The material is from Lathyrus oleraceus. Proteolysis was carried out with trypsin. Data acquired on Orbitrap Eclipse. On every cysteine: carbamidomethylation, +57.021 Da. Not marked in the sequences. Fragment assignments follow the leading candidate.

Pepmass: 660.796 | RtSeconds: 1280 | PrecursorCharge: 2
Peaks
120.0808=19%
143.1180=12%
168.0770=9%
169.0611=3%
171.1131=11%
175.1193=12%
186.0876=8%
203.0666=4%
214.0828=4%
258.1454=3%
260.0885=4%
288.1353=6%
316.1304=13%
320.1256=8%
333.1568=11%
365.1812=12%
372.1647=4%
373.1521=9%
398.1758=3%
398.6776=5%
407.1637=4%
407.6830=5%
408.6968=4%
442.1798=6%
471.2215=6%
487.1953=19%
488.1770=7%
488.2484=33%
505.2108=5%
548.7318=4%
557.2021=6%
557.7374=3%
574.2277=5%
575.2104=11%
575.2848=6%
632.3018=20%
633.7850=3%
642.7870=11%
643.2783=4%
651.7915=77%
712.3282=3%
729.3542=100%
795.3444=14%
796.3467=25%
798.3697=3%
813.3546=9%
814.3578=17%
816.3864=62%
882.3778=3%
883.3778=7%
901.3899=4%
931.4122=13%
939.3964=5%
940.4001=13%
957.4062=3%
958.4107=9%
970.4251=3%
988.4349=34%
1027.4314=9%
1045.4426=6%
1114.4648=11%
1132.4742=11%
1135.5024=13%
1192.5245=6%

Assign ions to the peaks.
120.0808 -> imm. F, 168.0770 -> b2-H2O, 169.0611 -> b2-NH3, 175.1193 -> y1, 186.0876 -> b2, 203.0666 -> int. DS, 260.0885 -> int. GDS, 316.1304 -> b3-NH3, 320.1256 -> int. FGD, 333.1568 -> b3, 365.1812 -> y7++, 372.1647 -> b4-H2O, 373.1521 -> b4-NH3, 408.6968 -> y8++, 471.2215 -> y4-NH3, 487.1953 -> b5-H2O, 488.1770 -> b5-NH3, 488.2484 -> y4, 574.2277 -> b6-H2O, 575.2104 -> b6-NH3, 575.2848 -> y5, 632.3018 -> y6, 651.7915 -> prec-H2O++, 712.3282 -> y7-NH3, 729.3542 -> y7, 798.3697 -> y8-H2O, 816.3864 -> y8, 931.4122 -> y9, 970.4251 -> y10-H2O, 988.4349 -> y10, 1135.5024 -> y11, 1192.5245 -> y12

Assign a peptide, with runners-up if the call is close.
QGFGDSPGSPSER - near certain